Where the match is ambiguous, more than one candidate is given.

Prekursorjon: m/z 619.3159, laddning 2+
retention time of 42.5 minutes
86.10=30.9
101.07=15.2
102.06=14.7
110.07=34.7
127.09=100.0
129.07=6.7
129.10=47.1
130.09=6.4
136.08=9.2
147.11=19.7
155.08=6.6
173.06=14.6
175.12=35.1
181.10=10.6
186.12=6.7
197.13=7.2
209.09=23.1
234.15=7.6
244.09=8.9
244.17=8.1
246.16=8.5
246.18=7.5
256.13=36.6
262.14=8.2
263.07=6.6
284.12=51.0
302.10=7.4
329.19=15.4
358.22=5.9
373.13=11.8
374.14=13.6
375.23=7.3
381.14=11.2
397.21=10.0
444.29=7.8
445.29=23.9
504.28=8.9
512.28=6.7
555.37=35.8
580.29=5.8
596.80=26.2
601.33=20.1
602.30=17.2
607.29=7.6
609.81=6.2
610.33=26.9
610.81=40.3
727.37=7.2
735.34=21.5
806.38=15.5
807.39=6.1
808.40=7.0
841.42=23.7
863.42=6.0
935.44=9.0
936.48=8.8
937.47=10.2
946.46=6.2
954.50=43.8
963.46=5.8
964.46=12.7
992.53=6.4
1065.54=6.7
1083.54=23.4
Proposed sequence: (+57.02)-PEINTNHLDK
Certainty: 55%
Other candidates: none of these (45%)
Precursor neutral mass: 1236.617 Da
Annotation: 86.10 [immonium L/I]; 102.06 [immonium E]; 110.07 [immonium H]; 127.09 [a1]; 129.10 [y1-H2O]; 130.09 [y1-NH3]; 147.11 [y1]; 155.08 [b1]; 256.13 [a2]; 262.14 [y2]; 284.12 [b2]; 375.23 [y3]; 397.21 [b3]; 512.28 [y4]; 727.37 [y6]; 841.42 [y7]; 954.50 [y8]; 1065.54 [y9-H2O]; 1083.54 [y9]

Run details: organism=Homo sapiens. Conditions of this sample: material: anti-Flag immunoprecipitate from whole-cell lysate; extract: Flag affinity pull-down, SDS-PAGE gel bands. Proteins were proteolysed with trypsin. MS/MS on Q Exactive HF, fragmentation by HCD.